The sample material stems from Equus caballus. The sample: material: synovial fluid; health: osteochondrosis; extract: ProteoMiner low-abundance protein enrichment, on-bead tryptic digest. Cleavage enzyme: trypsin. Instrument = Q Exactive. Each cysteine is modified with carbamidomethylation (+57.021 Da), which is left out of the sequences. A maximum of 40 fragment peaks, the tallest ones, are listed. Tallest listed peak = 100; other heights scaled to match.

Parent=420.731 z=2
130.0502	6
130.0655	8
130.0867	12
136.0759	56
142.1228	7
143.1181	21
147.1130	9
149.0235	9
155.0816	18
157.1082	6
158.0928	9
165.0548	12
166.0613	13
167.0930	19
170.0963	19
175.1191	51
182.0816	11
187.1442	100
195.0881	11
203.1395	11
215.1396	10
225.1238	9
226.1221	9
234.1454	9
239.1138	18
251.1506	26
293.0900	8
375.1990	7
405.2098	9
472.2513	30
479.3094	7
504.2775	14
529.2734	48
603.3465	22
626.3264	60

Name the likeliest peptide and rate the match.
TLPGPAER, high

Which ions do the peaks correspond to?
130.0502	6 unassigned
130.0655	8 unassigned
130.0867	12 unassigned
136.0759	56 unassigned
142.1228	7 unassigned
143.1181	21 unassigned
147.1130	9 unassigned
149.0235	9 unassigned
155.0816	18 int PG
157.1082	6 y1-H2O
158.0928	9 y1-NH3
165.0548	12 unassigned
166.0613	13 unassigned
167.0930	19 unassigned
170.0963	19 unassigned
175.1191	51 y1
182.0816	11 unassigned
187.1442	100 a2
195.0881	11 unassigned
203.1395	11 unassigned
215.1396	10 b2
225.1238	9 unassigned
226.1221	9 unassigned
234.1454	9 unassigned
239.1138	18 unassigned
251.1506	26 unassigned
293.0900	8 unassigned
375.1990	7 y3
405.2098	9 unassigned
472.2513	30 y4
479.3094	7 unassigned
504.2775	14 unassigned
529.2734	48 y5
603.3465	22 unassigned
626.3264	60 y6